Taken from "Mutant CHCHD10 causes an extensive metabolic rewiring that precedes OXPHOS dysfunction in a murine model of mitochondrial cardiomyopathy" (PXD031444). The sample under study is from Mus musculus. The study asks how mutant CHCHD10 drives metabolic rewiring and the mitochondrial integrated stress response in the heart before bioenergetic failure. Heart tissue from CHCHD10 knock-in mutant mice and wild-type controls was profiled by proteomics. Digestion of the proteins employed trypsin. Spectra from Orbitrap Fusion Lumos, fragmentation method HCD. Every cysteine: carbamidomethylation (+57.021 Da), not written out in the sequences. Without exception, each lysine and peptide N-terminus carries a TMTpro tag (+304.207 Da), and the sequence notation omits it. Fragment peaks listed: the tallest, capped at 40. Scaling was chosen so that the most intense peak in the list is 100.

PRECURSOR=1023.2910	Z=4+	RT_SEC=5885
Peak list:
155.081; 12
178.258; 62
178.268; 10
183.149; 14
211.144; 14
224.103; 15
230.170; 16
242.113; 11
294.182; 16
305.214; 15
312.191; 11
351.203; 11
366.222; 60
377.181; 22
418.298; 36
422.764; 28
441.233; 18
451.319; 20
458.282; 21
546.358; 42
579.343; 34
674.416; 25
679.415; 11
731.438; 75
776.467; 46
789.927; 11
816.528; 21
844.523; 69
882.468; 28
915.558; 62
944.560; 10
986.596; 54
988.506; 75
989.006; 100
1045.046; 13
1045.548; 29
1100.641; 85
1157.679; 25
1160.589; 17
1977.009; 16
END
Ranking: {"LQQGLAANPSGYGPLTELPDWSFADGRPAPPMK": 0.95}
Monoisotopic mass: 4089.1279 Da
Precursor mass error: +1.7 ppm
Backbone bonds with an ion: 16 of 32
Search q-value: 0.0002
From protein: Large ribosomal subunit protein mL52 (Mrpl52, Q9D0Y8)
Order taken from the database: P9-E17, P19-D20, W21-D25, G26-R27, P28-A29, P31-M32
Peak annotations:
* 155.081 = GP internal
* 183.149 = PL-CO internal
* 211.144 = PL internal
* 224.103 = PSG-H2O internal
* 242.113 = PSG internal
* 294.182 = PLT-H2O internal
* 305.214 = tag ion
* 312.191 = PLT internal
* 418.298 = b1
* 441.233 = PLTE internal
* 451.319 = y1
* 546.358 = b2
* 579.343 = y8 2+
* 674.416 = b3
* 679.415 = y3
* 731.438 = b4
* 776.467 = y4
* 816.528 = a5
* 844.523 = b5
* 882.468 = y13 2+
* 915.558 = b6
* 944.560 = y6
* 986.596 = b7
* 988.506 = y15 2+
* 989.006 = y15 2+ M+1
* 1045.046 = y16 2+
* 1045.548 = y16 2+ M+1
* 1100.641 = b8
* 1157.679 = y8